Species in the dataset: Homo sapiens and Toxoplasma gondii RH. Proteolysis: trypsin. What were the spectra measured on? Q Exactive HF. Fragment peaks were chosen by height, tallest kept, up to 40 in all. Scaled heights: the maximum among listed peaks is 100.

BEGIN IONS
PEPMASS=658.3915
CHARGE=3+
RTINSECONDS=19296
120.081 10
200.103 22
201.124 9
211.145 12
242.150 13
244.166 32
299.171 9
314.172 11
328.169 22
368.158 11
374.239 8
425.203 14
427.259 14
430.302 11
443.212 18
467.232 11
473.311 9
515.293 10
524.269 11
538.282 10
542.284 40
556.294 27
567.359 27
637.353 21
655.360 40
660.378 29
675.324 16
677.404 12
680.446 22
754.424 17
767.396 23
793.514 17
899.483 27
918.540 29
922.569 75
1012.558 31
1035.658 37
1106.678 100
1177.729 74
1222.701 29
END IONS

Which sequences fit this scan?
1. AQLQQQVAALEILHAVLK | very high, 99%

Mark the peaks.
200.103 -> b2, 242.150 -> QL internal, 299.171 -> QVA internal, 314.172 -> ALE internal, 430.302 -> y4, 567.359 -> y5, 680.446 -> y6, 793.514 -> y7, 922.569 -> y8, 1035.658 -> y9, 1106.678 -> y10, 1177.729 -> y11
Likely interfering peptide: EVVDVLVPLIEENALVPK/3 at m/z 659.38, with 244.166 -> y2, 443.212 -> b4, 542.284 -> b5, 899.483 -> y8, 1222.701 -> y11